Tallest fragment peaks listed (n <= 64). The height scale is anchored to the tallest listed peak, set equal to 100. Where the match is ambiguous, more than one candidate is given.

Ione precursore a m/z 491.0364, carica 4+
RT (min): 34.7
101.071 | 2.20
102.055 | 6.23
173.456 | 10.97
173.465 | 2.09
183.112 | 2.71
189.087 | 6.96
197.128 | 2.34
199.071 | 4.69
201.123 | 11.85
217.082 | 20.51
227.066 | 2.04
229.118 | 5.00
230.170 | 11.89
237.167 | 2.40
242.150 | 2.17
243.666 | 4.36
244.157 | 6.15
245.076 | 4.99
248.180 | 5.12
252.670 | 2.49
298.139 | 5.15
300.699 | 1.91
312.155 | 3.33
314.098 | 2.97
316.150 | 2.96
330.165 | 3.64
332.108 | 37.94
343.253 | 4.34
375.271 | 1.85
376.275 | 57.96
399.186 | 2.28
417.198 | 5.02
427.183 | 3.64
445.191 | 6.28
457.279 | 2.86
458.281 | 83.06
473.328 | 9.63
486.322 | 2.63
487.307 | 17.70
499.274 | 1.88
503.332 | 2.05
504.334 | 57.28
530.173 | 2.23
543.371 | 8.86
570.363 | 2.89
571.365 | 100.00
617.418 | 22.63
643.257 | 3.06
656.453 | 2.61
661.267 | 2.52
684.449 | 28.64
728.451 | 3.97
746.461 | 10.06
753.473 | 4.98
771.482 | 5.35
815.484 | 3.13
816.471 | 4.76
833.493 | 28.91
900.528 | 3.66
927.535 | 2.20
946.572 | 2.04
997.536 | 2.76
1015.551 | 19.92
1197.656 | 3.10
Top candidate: [+229.1629]-LDIISEDISELQK[+229.1629], very high, 99%
Modified residues: a TMT 6/10/11-plex tag on the N-terminus and a TMT 6/10/11-plex tag on K13; Matched intensity: 90%; Bonds covered: 12 of 12; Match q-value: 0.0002; Protein: Nucleoporin p54 (NUP54, Q7Z3B4); Protein positions: 351-363; Organism: Homo sapiens
Assignments:
101.071 | 2.20 "imm Q"
102.055 | 6.23 "imm E"
173.456 | 10.97 "none"
173.465 | 2.09 "none"
183.112 | 2.71 "internal IS-H2O"
189.087 | 6.96 "internal SE-CO"
197.128 | 2.34 "none"
199.071 | 4.69 "internal SE-H2O"
201.123 | 11.85 "internal IS"
217.082 | 20.51 "internal SE"
227.066 | 2.04 "internal ED-H2O"
229.118 | 5.00 "internal DI"
230.170 | 11.89 "whole tag"
237.167 | 2.40 "none"
242.150 | 2.17 "internal LQ"
243.666 | 4.36 "none"
244.157 | 6.15 "y2-NH3^2+"
245.076 | 4.99 "internal ED"
248.180 | 5.12 "none"
252.670 | 2.49 "y2^2+"
298.139 | 5.15 "internal DIS-H2O"
300.699 | 1.91 "y3-NH3^2+"
312.155 | 3.33 "internal ISE-H2O"
314.098 | 2.97 "internal SED-H2O"
316.150 | 2.96 "internal DIS"
330.165 | 3.64 "internal ISE"
332.108 | 37.94 "internal SED"
343.253 | 4.34 "b1"
375.271 | 1.85 "none"
376.275 | 57.96 "y1"
399.186 | 2.28 "none"
417.198 | 5.02 "none"
427.183 | 3.64 "none"
445.191 | 6.28 "internal ISED"
457.279 | 2.86 "none"
458.281 | 83.06 "b2"
473.328 | 9.63 "none"
486.322 | 2.63 "y2-H2O"
487.307 | 17.70 "y2-NH3"
499.274 | 1.88 "none"
503.332 | 2.05 "none"
504.334 | 57.28 "y2"
530.173 | 2.23 "none"
543.371 | 8.86 "a3"
570.363 | 2.89 "none"
571.365 | 100.00 "b3"
617.418 | 22.63 "y3"
643.257 | 3.06 "none"
656.453 | 2.61 "a4"
661.267 | 2.52 "none"
684.449 | 28.64 "b4"
728.451 | 3.97 "y4-H2O"
746.461 | 10.06 "y4"
753.473 | 4.98 "b5-H2O"
771.482 | 5.35 "b5"
815.484 | 3.13 "y5-H2O"
816.471 | 4.76 "y5-NH3"
833.493 | 28.91 "y5"
900.528 | 3.66 "b6"
927.535 | 2.20 "none"
946.572 | 2.04 "y6"
997.536 | 2.76 "b7-H2O"
1015.551 | 19.92 "b7"
1197.656 | 3.10 "b9-H2O"

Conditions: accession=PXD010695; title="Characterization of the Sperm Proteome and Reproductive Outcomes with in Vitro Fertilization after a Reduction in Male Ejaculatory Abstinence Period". The biological material was derived from Homo sapiens. Experimental condition: material: sperm from semen; clinical group: normal. Digested with trypsin. Fragment spectra were generated by HCD and measured on Orbitrap Fusion.